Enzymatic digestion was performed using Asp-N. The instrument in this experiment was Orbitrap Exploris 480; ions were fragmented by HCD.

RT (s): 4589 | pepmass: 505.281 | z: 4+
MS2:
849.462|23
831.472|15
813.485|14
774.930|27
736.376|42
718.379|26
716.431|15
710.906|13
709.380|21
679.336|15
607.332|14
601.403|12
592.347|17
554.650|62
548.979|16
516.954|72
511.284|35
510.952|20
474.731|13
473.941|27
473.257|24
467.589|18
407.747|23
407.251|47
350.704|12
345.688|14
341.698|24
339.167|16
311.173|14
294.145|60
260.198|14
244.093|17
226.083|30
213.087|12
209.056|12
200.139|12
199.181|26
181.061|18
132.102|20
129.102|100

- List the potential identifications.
  ENLLEALREHPDVNKKI, 99%

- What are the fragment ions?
  132.102 is y(1), 260.198 is y(2), 601.403 is y(5), 716.431 is y(6), 813.485 is y(7), 407.251 is y(7) 2+, 473.941 is y(12) 3+, 774.930 is y(13) 2+, 516.954 is y(13) 3+, 831.472 is y(14) 2+, 554.650 is y(14) 3+, 592.347 is y(15) 3+, 244.093 is b(2), 226.083 is b(2)-H2O, 339.167 is b(3)-H2O

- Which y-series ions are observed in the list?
  y1, y2, y5, y6, y7, y12, y13, y14 and y15.

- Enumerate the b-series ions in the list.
  b2.

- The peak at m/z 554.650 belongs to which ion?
  Assignment for m/z 554.650: y(14) 3+, i.e. the last 14 residues (LEALREHPDVNKKI), charge 3+.